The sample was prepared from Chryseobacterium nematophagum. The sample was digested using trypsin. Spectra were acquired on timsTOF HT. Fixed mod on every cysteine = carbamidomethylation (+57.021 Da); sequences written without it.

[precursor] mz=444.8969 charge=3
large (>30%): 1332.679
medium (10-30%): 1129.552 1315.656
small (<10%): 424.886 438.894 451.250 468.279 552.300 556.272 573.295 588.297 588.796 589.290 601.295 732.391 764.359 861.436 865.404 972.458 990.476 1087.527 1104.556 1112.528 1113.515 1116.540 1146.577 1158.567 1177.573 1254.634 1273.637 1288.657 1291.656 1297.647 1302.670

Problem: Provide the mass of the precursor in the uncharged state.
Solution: A neutral mass of 1331.669 Da follows from (m/z − 1.00728) × 3.

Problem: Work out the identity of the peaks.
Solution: y3 +HRR 468.279 | y5 +YT 732.391 | y6 +E 861.436 | y7 +E 990.476 | y8 +R 1146.577 | b5 601.295 | b6 +Y 764.359 | b7 +T 865.404 | b9 +HR 1158.567 | y3-NH3 451.250 | y4-NH3 552.300 | y7-H2O 972.458 | y8-NH3 1129.552 | precursor-H2O^3+ 438.894 | precursor 1332.679

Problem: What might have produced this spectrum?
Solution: SVREEYTHRR (confidence 99%)

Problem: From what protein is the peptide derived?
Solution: Pyridoxal phosphate-dependent aminotransferase (D1631_15985, A0A3M7TJX6), residues 291 to 300 (shared; other genes: 1).

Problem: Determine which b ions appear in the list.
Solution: b5, b6, b7 and b9.

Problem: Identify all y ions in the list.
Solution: y3, y5, y6, y7 and y8.